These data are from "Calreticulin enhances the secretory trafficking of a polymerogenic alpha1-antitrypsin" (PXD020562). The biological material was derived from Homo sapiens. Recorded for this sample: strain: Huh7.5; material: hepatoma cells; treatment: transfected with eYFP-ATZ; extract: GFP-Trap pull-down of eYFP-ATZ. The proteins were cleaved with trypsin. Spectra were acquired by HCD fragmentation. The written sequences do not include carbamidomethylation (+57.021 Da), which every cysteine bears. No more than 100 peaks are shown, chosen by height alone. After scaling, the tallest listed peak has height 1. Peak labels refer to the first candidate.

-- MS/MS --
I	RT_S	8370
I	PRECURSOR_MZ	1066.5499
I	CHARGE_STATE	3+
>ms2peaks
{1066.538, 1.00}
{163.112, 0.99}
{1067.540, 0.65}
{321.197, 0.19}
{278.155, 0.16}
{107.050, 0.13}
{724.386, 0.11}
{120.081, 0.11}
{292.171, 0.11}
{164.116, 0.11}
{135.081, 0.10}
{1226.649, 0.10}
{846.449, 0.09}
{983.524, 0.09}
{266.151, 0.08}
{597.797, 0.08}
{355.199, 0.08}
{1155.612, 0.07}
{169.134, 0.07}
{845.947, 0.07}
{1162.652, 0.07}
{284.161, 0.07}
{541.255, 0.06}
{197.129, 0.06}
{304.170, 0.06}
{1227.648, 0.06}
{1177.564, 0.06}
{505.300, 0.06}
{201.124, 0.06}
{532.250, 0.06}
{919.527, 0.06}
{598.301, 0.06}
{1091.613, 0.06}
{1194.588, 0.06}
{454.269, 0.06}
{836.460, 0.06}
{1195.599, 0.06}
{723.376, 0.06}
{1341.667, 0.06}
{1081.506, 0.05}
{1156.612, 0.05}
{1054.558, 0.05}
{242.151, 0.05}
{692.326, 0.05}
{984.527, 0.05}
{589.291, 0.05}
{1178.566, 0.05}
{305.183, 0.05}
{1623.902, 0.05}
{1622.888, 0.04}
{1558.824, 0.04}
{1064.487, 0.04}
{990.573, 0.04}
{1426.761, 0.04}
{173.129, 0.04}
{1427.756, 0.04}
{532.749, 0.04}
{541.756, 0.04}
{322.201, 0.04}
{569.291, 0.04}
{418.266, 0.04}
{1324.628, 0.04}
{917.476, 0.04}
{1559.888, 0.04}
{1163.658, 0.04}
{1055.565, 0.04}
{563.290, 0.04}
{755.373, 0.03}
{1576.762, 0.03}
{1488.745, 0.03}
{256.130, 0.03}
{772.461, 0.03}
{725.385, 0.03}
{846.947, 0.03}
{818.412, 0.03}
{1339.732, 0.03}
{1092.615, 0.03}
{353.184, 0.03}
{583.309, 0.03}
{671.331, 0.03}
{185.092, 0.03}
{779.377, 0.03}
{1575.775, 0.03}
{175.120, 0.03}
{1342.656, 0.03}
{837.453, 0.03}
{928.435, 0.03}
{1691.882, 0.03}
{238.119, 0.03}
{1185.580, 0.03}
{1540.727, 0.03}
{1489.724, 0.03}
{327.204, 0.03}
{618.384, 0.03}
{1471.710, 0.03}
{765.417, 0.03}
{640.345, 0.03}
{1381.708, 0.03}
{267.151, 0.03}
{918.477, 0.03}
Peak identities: F immonium at 120.081, y4-NH3²⁺ at 201.124, b2 at 242.151, int. SPV-H2O at 266.151, int. SPV at 284.161, y3 at 305.183, y4 at 418.266, y5 at 505.300, b10-H2O²⁺ at 532.250, b10-H2O²⁺ 13C at 532.749, b10²⁺ at 541.255, b10²⁺ 13C at 541.756, b11-NH3²⁺ at 589.291, b11²⁺ at 597.797, b11²⁺ 13C at 598.301, y6 at 618.384, b12²⁺ at 671.331, y7 at 765.417, y8-CH4SO at 772.461, b7 at 779.377, y8 at 836.460, y17-H2O²⁺ at 846.449, y17-H2O²⁺ 13C at 846.947, y9-CH4SO at 919.527, y9 at 983.524, y9 13C at 984.527, y10 at 1054.558, y10 13C at 1055.565, b10-NH3 at 1064.487, b10 at 1081.506, y11-CH4SO at 1091.613, y11-CH4SO 13C at 1092.615, y11 at 1155.612, y11 13C at 1156.612, y12-CH4SO at 1162.652, y12-CH4SO 13C at 1163.658, b11-NH3 at 1177.564, b11-NH3 13C at 1178.566, b11 at 1194.588, b11 13C at 1195.599, y12 at 1226.649, y12 13C at 1227.648, b12-NH3 at 1324.628, y13 at 1339.732, b12 at 1341.667, y14 at 1426.761, y14 13C at 1427.756, b13-NH3 at 1471.710, y16 at 1622.888, y16 13C at 1623.902
Peptide: QLAHQSNSTNIFFSPVSIATAFAM[Oxidation]LSLGTK (0.99)
Mods: oxidation on M24
Chemical formula: C143H225N37O44S
Error: +1.6 ppm
Intensity explained: 34%
Bond coverage: 18 of 29
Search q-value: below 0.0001
Protein's organism: Homo sapiens
Order not shown by the fragments: Q1-L2, A3-N7, S8-N10, F13-S14, P15-V16, G28-K30